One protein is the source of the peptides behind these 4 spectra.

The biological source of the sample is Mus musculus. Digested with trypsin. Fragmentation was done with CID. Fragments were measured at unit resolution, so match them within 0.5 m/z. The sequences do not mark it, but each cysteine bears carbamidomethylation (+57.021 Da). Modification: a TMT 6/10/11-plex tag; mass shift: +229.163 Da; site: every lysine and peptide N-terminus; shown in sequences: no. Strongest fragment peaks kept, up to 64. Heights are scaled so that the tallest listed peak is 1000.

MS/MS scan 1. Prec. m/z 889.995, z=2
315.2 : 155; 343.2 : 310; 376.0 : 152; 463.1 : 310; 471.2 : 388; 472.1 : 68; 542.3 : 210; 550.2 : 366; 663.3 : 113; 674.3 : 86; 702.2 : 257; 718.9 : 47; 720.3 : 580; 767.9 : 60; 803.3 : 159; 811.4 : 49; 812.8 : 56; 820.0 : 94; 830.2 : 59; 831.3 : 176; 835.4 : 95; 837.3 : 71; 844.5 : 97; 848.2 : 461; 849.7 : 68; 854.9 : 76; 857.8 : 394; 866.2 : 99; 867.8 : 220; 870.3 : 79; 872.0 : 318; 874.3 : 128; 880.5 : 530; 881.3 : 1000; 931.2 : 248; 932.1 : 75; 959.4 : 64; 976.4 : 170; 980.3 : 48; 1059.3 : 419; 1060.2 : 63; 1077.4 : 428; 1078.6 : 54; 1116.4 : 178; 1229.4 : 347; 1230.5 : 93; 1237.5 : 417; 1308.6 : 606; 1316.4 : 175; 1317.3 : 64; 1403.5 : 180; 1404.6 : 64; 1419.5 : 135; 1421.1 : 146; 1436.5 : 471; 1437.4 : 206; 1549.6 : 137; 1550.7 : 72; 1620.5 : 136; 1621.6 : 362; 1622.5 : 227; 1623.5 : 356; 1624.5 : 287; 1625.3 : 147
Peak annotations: 315.2 a1; 343.2 b1; 376.0 y1; 463.1 y2; 471.2 b2; 472.1 b2 13C; 542.3 b3; 550.2 y3; 663.3 y4; 674.3 a4; 702.2 b4; 718.9 y11^2; 720.3 y5; 803.3 b5; 830.2 y6-H2O; 831.3 y6-NH3; 848.2 y6; 881.3 parent-H2O^2; 931.2 b6; 932.1 b6 13C; 959.4 y7-NH3; 976.4 y7; 1059.3 b7; 1060.2 b7 13C; 1077.4 y8; 1116.4 b8; 1229.4 b9; 1230.5 b9 13C; 1237.5 y9; 1308.6 y10; 1316.4 b10; 1317.3 b10 13C; 1403.5 b11; 1404.6 b11 13C; 1419.5 y11-NH3; 1436.5 y11; 1437.4 y11 13C
Suggested sequence: IQACTQQGLSSK (0.99)

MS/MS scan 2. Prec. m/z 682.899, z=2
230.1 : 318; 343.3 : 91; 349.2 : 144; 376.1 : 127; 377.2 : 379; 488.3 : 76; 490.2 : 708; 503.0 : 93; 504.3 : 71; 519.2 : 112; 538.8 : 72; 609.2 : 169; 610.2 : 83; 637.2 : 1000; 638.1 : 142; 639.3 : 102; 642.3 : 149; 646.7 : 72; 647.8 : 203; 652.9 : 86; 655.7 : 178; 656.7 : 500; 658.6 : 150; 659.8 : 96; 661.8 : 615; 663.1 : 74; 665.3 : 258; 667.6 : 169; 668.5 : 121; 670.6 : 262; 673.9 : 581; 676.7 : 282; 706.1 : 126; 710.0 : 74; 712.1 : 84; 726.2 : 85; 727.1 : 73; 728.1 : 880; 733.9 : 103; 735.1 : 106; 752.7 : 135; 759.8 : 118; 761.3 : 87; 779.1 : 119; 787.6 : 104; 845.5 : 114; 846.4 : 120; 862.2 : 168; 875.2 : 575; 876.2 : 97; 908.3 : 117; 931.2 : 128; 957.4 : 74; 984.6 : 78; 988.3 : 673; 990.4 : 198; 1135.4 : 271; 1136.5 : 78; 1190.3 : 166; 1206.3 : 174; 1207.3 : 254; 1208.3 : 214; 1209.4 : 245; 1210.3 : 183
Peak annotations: 377.2 b1; 490.2 b2; 503.0 y4; 609.2 a3; 637.2 b3; 638.1 b3 13C; 673.9 parent-H2O^2; 728.1 y6; 862.2 b5; 875.2 y7; 876.2 y7 13C; 988.3 y8; 990.4 b6
Suggested sequence: FLFPQQSLR (0.95)

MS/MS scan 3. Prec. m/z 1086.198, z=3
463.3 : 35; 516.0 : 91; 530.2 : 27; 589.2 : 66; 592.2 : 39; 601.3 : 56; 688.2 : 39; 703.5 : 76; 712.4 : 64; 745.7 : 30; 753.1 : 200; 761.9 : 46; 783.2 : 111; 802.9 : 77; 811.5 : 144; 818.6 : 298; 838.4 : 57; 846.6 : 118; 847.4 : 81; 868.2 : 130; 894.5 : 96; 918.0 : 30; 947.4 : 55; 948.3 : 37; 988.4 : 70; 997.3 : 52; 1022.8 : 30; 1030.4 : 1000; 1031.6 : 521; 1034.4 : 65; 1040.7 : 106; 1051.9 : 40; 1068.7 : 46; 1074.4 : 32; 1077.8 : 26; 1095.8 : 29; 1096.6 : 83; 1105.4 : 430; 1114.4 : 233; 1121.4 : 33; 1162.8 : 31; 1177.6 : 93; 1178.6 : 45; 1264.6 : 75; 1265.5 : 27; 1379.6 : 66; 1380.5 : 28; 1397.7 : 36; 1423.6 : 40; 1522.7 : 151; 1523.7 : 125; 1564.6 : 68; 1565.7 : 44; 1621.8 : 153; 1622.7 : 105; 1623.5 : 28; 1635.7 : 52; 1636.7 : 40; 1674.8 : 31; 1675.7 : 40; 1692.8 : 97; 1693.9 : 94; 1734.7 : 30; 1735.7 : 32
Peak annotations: 463.3 y2; 516.0 y7^2; 530.2 b4; 592.2 y3; 601.3 b5; 688.2 b6; 712.4 b14^2; 753.1 b15-H2O^2; 761.9 b15^2; 783.2 y12^2; 811.5 b16^2; 818.6 y13^2; 846.6 b8 or b17^2; 868.2 y14^2; 947.4 b9; 948.3 b9 13C; 1030.4 y7; 1031.6 y7 13C; 1034.4 b10; 1040.7 b21^2; 1068.7 y18^2; 1105.4 b22-H2O^2; 1114.4 b22^2; 1121.4 b11; 1177.6 y8; 1178.6 y8 13C; 1264.6 y9; 1265.5 y9 13C; 1379.6 y10; 1380.5 y10 13C; 1397.7 b27^2; 1423.6 b14; 1522.7 b15; 1523.7 b15 13C; 1564.6 y12; 1565.7 y12 13C; 1621.8 b16; 1622.7 b16 13C; 1635.7 y13; 1636.7 y13 13C; 1674.8 b17-H2O; 1692.8 b17; 1693.9 b17 13C; 1734.7 y14; 1735.7 y14 13C
Suggested sequence: ASAAASGTTSSSNTVVAGQDSFPDPEESK (0.99)

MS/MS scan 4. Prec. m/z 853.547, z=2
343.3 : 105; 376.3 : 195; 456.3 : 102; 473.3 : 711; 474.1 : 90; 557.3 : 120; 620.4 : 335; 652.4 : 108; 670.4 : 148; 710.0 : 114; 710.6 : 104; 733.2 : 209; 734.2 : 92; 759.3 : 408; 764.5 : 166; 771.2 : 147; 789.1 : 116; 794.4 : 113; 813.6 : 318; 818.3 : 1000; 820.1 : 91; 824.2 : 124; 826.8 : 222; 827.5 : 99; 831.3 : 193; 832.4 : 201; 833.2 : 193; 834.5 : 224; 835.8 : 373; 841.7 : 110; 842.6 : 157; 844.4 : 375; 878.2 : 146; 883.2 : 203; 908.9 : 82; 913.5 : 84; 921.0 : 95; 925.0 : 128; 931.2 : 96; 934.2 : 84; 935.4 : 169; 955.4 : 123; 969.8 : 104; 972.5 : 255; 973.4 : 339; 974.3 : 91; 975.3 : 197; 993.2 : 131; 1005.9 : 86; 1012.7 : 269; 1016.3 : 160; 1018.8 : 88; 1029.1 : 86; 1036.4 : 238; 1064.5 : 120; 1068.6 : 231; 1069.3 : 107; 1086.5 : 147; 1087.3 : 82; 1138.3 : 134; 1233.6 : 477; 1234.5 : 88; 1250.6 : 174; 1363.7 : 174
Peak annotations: 343.3 b1; 376.3 y1; 456.3 b2; 473.3 y2; 474.1 y2 13C; 557.3 b3; 620.4 y3; 652.4 b4-H2O; 670.4 b4; 733.2 y4; 734.2 y4 13C; 834.5 y5; 844.4 parent-H2O^2; 935.4 y6; 973.4 b7; 974.3 b7 13C; 1036.4 y7; 1068.6 b8-H2O; 1086.5 b8; 1233.6 b9; 1234.5 b9 13C; 1250.6 y9; 1363.7 y10
Suggested sequence: LITITTTLFPK (0.99)

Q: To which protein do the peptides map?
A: Protein furry homolog (Fry, E9Q8I9).